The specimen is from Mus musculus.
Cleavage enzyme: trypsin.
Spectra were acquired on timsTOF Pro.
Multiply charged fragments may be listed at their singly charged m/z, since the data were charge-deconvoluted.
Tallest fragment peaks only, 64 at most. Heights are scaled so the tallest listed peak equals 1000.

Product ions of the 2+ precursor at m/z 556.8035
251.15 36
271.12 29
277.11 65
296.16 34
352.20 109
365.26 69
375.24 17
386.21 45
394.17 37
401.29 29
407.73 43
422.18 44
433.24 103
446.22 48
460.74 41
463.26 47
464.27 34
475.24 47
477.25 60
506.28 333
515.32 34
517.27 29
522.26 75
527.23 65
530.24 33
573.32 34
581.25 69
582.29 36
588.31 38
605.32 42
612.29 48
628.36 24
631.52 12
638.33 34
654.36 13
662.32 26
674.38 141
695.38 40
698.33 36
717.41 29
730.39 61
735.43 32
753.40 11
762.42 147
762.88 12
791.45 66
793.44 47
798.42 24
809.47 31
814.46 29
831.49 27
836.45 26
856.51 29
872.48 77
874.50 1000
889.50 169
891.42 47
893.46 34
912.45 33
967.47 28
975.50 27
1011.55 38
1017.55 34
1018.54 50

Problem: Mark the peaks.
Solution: 874.50 -> y8, 506.28 -> y9²⁺, 674.38 -> y6, 352.20 -> b3, 460.74 -> b9-H2O²⁺, 1011.55 -> y9, 251.15 -> internal HL

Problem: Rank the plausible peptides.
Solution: THLSTGDLLR [95%]